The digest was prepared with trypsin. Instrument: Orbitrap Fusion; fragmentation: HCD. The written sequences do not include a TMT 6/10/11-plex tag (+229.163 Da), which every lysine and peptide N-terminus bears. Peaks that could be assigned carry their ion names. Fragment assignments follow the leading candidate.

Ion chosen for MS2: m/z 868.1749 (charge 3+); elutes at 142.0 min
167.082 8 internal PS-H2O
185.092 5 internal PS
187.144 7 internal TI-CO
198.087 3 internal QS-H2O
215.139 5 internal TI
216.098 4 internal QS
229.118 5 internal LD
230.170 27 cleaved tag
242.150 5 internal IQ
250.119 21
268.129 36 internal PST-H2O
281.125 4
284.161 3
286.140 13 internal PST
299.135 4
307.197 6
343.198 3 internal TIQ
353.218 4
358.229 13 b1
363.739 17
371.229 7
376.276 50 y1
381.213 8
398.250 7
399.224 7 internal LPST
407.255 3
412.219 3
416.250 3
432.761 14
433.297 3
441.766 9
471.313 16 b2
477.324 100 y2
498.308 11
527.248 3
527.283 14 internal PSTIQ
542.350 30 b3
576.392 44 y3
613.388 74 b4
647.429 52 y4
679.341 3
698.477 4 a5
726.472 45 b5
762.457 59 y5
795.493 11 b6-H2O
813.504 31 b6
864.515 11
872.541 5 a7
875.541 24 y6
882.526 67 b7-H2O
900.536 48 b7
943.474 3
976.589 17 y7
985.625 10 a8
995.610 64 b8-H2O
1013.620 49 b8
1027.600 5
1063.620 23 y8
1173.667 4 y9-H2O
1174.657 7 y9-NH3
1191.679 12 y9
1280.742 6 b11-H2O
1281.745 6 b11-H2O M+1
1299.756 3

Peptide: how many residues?
It contains 21 residues.

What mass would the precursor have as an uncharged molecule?
It is 2601.503 Da, since (m/z − 1.00728) × 3 gives that value.

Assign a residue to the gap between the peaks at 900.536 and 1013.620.
Delta = 113.084; match: leucine or isoleucine (L/I) (residue mass 113.084).

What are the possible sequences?
QLAALSSLPSTIQSTLDAVTK 99%

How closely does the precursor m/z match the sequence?
Theory gives m/z 868.1738; the error is then +1.3 ppm.

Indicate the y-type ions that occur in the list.
y1, y2, y3, y4, y5, y6, y7, y8 and y9.

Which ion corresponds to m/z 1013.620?
The peak at m/z 1013.620 is the ion b8, which here means the first 8 residues (QLAALSSL), charge 1+.